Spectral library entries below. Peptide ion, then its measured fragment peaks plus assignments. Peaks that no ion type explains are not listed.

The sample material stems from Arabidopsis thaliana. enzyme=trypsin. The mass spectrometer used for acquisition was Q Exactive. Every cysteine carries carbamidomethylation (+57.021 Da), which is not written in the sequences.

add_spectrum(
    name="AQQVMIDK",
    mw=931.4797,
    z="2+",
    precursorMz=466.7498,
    mz_array=[129.103,130.087,147.113,183.077,200.104,262.142,375.225,506.268,716.371,733.395],
    intensity_array=[0.960,0.427,0.439,0.573,0.475,0.996,0.445,0.907,0.512,1.000],
    label=["y(1)-H2O","y(1)-NH3","y(1)","b(2)-NH3","b(2)","y(2)","y(3)","y(4)","y(6)-NH3","y(6)"]
)
Confidence: confident

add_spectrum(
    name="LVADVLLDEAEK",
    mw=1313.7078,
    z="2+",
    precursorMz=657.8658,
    mz_array=[129.103,130.087,143.119,147.114,171.113,185.166,213.161,258.146,284.198,286.141,328.190,347.194,399.226,476.238,591.264,704.351,817.431,916.504,1031.526,1102.566],
    intensity_array=[0.108,0.035,0.040,0.076,0.035,1.000,0.492,0.098,0.045,0.223,0.036,0.110,0.200,0.166,0.181,0.232,0.351,0.165,0.194,0.623],
    label=["y(1)-H2O","y(1)-NH3","int. VA-CO","y(1)","int. VA","a(2)","b(2)","y(2)-H2O","b(3)","int. VAD","int. DVL","y(3)","b(4)","y(4)","y(5)","y(6)","y(7)","y(8)","y(9)","y(10)"]
)
Confidence: confident

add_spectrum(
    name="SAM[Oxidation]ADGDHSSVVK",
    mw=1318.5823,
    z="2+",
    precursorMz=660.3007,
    mz_array=[129.103,130.087,131.082,147.113,159.077,191.085,219.081,242.114,246.182,306.113,334.105,519.315,549.266,581.272,628.301,656.375,828.427,943.453,996.470,1014.490,1056.411,1074.416,1109.486,1161.518,1173.475],
    intensity_array=[0.517,0.510,0.474,0.869,0.437,0.134,0.306,0.239,0.479,0.438,0.137,0.289,0.544,0.347,0.555,0.430,0.653,0.861,0.160,1.000,0.121,0.163,0.126,0.164,0.128],
    label=["y(1)-H2O","y(1)-NH3","a(2)","y(1)","b(2)","int. AM[Oxidation]-CO","int. AM[Oxidation]","b(3)-CH4SO","y(2)","b(3)","int. M[Oxidation]AD","y(5)","y(11)-CH4SO^2+","y(11)^2+","parent-CH4SO^2+","y(6)","y(8)","y(9)","y(10)-H2O","y(10)","b(11)-H2O","b(11)","b(12)-CH4SO","y(11)","b(12)"]
)
Confidence: confident

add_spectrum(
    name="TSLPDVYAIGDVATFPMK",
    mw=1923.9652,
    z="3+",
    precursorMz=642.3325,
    mz_array=[120.082,136.077,147.113,189.087,213.089,229.101,278.154,284.162,286.139,312.158,375.208,475.223,522.276,546.260,595.314,613.317,623.323,659.343,694.361,776.406,793.427,829.406,847.421,908.459,965.484,1078.552],
    intensity_array=[0.170,0.437,0.174,0.066,0.274,0.090,0.078,0.099,0.076,0.371,1.000,0.062,0.299,0.146,0.079,0.183,0.254,0.072,0.411,0.187,0.173,0.212,0.085,0.200,0.620,0.066],
    label=["immonium F","immonium Y","y(1)","b(2)","int. PD","int. PM","y(2)","b(3)-H2O","int. IGD","int. PDV","y(3)","int. PDVY","y(4)","int. PDVYA","b(6)-H2O","b(6)","y(5)","int. PDVYAI","y(6)","y(7)-NH3","y(7)","b(8)-H2O","b(8)","y(8)","y(9)","y(10)"]
)
Confidence: confident

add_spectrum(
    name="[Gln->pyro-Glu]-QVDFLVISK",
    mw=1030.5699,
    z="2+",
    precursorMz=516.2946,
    mz_array=[120.082,129.103,130.087,147.113,183.114,185.166,201.124,211.109,213.161,215.140,216.135,233.166,234.146,261.161,326.137,347.230,376.190,445.209,446.301,473.205,559.386],
    intensity_array=[1.000,0.164,0.085,0.179,0.292,0.081,0.082,0.095,0.112,0.132,0.097,0.129,0.490,0.141,0.150,0.336,0.091,0.149,0.270,0.203,0.245],
    label=["immonium F","y(1)-H2O","y(1)-NH3","y(1)","a(2)","int. LV-CO","int. IS","b(2)","int. LV","y(4)-NH3^2+","y(2)-H2O","int. FL-CO","y(2)","int. FL","b(3)","y(3)","int. DFL","a(4)","y(4)","b(4)","y(5)"]
)
Confidence: confident